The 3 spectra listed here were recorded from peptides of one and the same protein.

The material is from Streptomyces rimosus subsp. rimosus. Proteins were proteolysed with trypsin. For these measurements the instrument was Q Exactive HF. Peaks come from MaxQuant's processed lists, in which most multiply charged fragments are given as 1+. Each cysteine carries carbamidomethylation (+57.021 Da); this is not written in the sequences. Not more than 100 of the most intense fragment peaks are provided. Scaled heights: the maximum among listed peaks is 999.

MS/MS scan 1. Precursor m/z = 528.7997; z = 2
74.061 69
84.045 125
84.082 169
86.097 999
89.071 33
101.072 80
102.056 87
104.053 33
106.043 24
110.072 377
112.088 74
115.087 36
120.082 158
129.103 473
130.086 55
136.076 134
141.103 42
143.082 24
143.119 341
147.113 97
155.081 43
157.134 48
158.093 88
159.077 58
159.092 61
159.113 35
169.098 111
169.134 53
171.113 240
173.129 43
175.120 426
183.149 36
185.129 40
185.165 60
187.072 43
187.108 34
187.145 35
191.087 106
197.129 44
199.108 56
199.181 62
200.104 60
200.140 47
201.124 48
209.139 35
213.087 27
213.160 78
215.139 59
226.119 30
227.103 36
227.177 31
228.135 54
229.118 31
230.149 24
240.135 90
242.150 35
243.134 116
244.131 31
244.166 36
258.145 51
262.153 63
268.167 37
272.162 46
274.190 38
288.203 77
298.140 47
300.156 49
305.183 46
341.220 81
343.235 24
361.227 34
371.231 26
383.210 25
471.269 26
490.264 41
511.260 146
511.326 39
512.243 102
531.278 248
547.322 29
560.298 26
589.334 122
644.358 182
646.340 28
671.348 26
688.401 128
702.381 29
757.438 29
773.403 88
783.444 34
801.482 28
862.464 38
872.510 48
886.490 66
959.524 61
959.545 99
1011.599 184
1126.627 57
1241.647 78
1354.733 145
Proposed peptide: AVLELPEASK
Confidence: very strong, 99%
Assigned peaks:
immonium E-H2O: 84.045
immonium K-NH3: 84.082
immonium L/I: 86.097
immonium E: 102.056
y1-H2O: 129.103
y1-NH3: 130.086
a2: 143.119
y1: 147.113
b2: 171.113
int(PEA): 298.140
y3: 305.183
y5: 531.278
y6: 644.358
y7: 773.403
y8: 886.490

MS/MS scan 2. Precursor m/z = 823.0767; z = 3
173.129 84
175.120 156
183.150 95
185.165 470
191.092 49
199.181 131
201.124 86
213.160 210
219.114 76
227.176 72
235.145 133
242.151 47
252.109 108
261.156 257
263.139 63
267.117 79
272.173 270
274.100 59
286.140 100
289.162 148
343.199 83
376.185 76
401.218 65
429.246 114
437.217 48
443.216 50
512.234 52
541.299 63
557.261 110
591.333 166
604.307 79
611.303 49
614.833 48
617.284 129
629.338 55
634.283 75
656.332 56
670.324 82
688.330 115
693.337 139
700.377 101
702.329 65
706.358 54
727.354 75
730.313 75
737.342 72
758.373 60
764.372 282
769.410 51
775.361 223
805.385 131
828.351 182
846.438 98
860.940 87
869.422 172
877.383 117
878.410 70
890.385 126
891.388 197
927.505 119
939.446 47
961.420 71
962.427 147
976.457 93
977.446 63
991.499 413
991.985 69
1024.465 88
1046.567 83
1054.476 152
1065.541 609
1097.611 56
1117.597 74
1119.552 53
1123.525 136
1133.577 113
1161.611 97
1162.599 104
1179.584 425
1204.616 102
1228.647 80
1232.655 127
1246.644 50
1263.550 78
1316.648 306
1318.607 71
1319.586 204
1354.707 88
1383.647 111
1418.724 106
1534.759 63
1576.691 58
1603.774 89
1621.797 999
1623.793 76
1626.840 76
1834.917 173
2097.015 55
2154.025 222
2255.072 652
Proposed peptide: IVTGDFNVPAHHNPVYDTMLAR
Confidence: very strong, 99%
Assigned peaks:
int(VT-CO): 173.129
y1: 175.120
a2: 185.165
int(VT): 201.124
b2: 213.160
int(VY-CO): 235.145
int(HN): 252.109
int(VY): 263.139
int(PAHH): 443.216
int(PAHHN): 557.261
y5: 591.333
b13-NH3²⁺: 693.337
y6: 706.358
y12²⁺: 727.354
b8: 846.438
y15²⁺: 860.940
y7: 869.422
y17²⁺: 991.499
y9: 1065.541
b11-H2O: 1133.577
y10: 1179.584
y11: 1316.648
y14-H2O: 1603.774
y14: 1621.797
y16: 1834.917
y18: 2097.015
y19: 2154.025
y20: 2255.072

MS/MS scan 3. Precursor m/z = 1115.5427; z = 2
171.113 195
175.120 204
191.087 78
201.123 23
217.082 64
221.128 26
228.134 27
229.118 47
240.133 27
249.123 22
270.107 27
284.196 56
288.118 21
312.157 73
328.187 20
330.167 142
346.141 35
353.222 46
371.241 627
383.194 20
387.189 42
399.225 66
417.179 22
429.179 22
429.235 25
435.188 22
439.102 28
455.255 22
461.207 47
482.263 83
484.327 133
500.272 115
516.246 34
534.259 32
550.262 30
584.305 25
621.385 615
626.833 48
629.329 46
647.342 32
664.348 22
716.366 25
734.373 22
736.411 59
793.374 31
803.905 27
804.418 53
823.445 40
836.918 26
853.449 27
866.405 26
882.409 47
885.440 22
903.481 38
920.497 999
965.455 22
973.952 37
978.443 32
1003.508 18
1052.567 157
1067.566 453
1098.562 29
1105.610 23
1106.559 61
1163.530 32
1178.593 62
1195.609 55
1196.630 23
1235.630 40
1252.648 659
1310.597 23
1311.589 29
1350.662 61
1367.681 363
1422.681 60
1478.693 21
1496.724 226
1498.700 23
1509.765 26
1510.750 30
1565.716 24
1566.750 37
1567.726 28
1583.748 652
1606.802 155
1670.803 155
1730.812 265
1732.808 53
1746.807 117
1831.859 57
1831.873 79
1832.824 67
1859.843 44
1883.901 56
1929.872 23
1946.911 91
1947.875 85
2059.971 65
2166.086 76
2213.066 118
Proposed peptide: AVIDTFSEDGQFPSDHLPVR
Confidence: very strong, 99%
Assigned peaks:
b2: 171.113
y1: 175.120
int(ID-CO): 201.123
int(DT): 217.082
int(TF-CO): 221.128
int(ID): 229.118
int(TF): 249.123
b3: 284.196
int(IDT-H2O): 312.157
int(VID): 328.187
int(IDT): 330.167
y3: 371.241
b4: 399.225
int(VIDT): 429.235
b5-H2O: 482.263
y4: 484.327
b5: 500.272
int(PSDHL): 550.262
y5: 621.385
y11²⁺: 626.833
b6-H2O: 629.329
b6: 647.342
b7-H2O: 716.366
b7: 734.373
y6: 736.411
y7: 823.445
y8-NH3: 903.481
y8: 920.497
y17²⁺: 973.952
b9: 978.443
y9: 1067.566
b11: 1163.530
y10-NH3: 1178.593
y11-NH3: 1235.630
y11: 1252.648
b12: 1310.597
y12-NH3: 1350.662
y12: 1367.681
y13-H2O: 1478.693
y13: 1496.724
y14: 1583.748
y15: 1730.812
y16: 1831.859
b17: 1859.843
y17-NH3: 1929.872
y17: 1946.911
y18: 2059.971

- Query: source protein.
  Endonuclease/Exonuclease/phosphatase family protein (SRIMR7_36410, A0ABY3ZBU9).

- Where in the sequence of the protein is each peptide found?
  IVTGDFNVPAHHNPVYDTMLAR (230-251), AVIDTFSEDGQFPSDHLPVR (298-317), AVLELPEASK (318-327).

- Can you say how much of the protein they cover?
  Sequence coverage is 16% (52 of 328 residues).